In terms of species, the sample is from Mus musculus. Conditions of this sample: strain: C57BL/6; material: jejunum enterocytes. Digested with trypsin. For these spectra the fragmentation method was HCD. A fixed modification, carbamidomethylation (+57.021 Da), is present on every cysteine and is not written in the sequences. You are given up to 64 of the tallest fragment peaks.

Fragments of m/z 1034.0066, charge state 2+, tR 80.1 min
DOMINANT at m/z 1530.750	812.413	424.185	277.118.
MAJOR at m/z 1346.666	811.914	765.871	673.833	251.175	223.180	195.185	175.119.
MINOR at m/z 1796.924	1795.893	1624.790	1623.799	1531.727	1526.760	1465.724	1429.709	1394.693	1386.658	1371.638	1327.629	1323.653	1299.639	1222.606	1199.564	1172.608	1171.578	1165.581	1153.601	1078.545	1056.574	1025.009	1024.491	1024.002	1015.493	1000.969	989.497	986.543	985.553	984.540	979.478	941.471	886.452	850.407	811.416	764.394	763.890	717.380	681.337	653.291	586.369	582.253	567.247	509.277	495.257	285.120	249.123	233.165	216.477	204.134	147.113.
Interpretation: FEFIPSPGNHFIWYQGK (very high, 99%)
Elemental formula: C102H135N23O24
Theoretical neutral mass: 2066.0050 Da
Bond coverage: 10 of 16
Protein match: Mitochondrial chaperone BCS1 (Bcs1l, Q9CZP5)
Location: 95-111
Residues the ladder does not order: F1-E2, P5-S6, P7-N9, F11-I12, Y14-Q15
Ion assignments:
* 147.113 = y1
* 204.134 = y2
* 249.123 = a2
* 277.118 = b2
* 424.185 = b3
* 495.257 = y4
* 673.833 = y11^2
* 681.337 = y5
* 765.871 = y13^2
* 941.471 = y7
* 1025.009 = precursor-H2O^2
* 1078.545 = y8
* 1346.666 = y11
* 1386.658 = b12
* 1530.750 = y13